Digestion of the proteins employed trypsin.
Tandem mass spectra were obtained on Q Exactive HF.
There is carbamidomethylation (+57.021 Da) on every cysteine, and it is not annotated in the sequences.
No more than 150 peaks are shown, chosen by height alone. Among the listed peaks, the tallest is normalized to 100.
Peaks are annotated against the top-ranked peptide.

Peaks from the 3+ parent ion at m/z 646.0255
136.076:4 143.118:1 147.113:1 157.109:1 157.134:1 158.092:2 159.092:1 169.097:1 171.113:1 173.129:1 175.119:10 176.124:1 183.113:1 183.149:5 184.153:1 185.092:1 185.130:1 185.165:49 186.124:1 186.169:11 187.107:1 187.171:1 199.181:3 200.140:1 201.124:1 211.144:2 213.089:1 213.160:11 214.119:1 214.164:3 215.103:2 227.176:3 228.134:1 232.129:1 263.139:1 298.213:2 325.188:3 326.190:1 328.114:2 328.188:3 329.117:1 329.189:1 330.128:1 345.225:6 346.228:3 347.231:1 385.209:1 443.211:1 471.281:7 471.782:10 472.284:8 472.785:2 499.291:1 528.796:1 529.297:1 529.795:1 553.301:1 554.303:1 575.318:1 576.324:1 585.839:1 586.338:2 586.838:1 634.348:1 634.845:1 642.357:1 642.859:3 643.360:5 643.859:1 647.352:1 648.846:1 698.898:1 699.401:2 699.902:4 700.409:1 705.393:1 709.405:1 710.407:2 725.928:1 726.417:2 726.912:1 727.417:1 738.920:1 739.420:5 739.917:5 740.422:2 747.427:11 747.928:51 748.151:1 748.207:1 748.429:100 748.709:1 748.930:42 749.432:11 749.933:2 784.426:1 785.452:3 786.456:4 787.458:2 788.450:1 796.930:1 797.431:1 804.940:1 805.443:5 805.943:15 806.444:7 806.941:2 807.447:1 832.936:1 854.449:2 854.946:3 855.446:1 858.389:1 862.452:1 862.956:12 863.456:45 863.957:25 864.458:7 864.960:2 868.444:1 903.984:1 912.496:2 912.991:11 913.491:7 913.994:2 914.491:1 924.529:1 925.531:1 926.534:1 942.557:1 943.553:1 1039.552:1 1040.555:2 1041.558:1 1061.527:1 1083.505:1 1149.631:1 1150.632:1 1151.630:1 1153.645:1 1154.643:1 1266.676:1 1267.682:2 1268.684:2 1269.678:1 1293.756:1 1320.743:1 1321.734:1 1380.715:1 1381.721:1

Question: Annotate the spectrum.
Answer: 175.119 y1 +R, 345.225 y3 +GL, 575.318 y5 +TE, 785.452 y7 +PI, 471.281 y8++ +R, 528.796 y9++ +D, 642.357 y11++ +NL, 698.898 y12++ +L, 747.427 y13++ +P, 804.940 y14++ +D, 862.452 y15++ +D, 213.160 b2 +LV, 328.188 b3 +D, 443.211 b4 +D, 157.109 y1-H2O, 158.092 y1-NH3, 924.529 y8-NH3, 1039.552 y9-NH3, 1266.676 y11-NH3, 738.920 y13-NH3++, 863.456 b8-NH3, 185.165 a2, 325.188 internal PLN, 328.114 internal DDP, 330.128 internal VDD, 553.301 internal PLNLD, 709.405 internal PLNLDR, 176.124 y1 13C, 186.169 a2 13C, 187.171 a2 13C2, 214.164 b2 13C, 326.190 internal PLN 13C, 329.117 internal DDP 13C, 329.189 b3 13C, 346.228 y3 13C, 347.231 y3 13C2, 864.458 b8-NH3 13C

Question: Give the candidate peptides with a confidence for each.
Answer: LVDDPLNLDRPITEGLR
Posterior probability: 99%
Not ruled out: n/a